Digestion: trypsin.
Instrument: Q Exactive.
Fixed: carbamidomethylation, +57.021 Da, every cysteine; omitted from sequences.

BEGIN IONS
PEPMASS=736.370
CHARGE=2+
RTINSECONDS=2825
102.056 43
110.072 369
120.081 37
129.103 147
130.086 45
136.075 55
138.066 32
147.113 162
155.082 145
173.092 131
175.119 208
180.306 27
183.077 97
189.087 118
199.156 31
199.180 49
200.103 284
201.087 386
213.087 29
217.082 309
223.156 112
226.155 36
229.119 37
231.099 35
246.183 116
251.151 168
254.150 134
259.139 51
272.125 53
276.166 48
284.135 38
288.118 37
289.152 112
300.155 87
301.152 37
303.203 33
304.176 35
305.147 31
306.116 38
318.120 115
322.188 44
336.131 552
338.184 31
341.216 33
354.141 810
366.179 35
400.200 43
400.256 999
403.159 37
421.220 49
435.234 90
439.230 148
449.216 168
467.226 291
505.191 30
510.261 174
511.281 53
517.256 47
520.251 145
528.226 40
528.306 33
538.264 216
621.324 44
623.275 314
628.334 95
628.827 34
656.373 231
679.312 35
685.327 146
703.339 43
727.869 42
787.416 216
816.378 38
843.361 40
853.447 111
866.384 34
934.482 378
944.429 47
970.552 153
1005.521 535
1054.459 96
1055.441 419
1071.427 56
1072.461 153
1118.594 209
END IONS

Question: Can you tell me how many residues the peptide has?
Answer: Number of residues: 14.

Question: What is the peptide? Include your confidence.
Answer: ESHLAFMGAQPGVK (99%)

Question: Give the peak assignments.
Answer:
| m/z | ion |
|---|---|
| 147.11 | y1 +K |
| 246.18 | y2 +V |
| 303.20 | y3 +G |
| 400.26 | y4 +P |
| 656.37 | y7 +GAQ |
| 787.42 | y8 +M |
| 934.48 | y9 +F |
| 1005.52 | y10 +A |
| 1118.59 | y11 +L |
| 628.33 | y12^2+ +H |
| 217.08 | b2 +ES |
| 354.14 | b3 +H |
| 467.23 | b4 +L |
| 538.26 | b5 +A |
| 685.33 | b6 +F |
| 816.38 | b7 +M |
| 944.43 | b9 +GA |
| 129.10 | y1-H2O |
| 130.09 | y1-NH3 |
| 511.28 | y5-NH3 |
| 336.13 | b3-H2O |
| 449.22 | b4-H2O |
| 520.25 | b5-H2O |
| 102.06 | a1 |
| 189.09 | a2 |
| 439.23 | a4 |
| 727.87 | p-NH3^2+ |
| 155.08 | PG internal |
| 200.10 | AQ internal |
| 223.16 | HL-CO internal |
| 251.15 | HL internal |
| 254.15 | PGV internal |
| 322.19 | HLA internal |
| 338.18 | SHL internal |
| 110.07 | H immonium |
| 120.08 | F immonium |

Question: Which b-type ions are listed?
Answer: b2, b3, b4, b5, b6, b7 and b9.